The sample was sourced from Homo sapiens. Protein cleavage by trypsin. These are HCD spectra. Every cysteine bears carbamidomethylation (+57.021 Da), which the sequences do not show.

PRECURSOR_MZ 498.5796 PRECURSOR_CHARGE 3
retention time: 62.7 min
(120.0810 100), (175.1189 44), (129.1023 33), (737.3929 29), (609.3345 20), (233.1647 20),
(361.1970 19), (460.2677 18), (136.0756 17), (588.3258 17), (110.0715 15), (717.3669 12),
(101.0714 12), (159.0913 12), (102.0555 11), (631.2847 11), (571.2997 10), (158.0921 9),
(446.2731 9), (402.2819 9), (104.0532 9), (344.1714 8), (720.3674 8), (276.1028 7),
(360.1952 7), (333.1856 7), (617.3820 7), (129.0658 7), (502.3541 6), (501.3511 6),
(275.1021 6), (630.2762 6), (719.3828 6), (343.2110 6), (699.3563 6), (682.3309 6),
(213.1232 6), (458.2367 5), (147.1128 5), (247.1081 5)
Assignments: imm(Q) at 101.07, imm(E) at 102.06, imm(M) at 104.05, y1-NH3 at 158.09, imm(W) at 159.09, y1 at 175.12, b2 at 276.10, y2-NH3 at 344.17, y2 at 361.20, y3 at 460.27, y4-NH3 at 571.30, y4 at 588.33, y5-H2O at 699.36, y5 at 717.37
ID: M(ox)QKLEMEQVWR, leaning; alternatively MQKLEM(ox)EQVWR, doubtful
Positional isomers that this scan does not fully resolve.
Precursor neutral mass: 1492.717 Da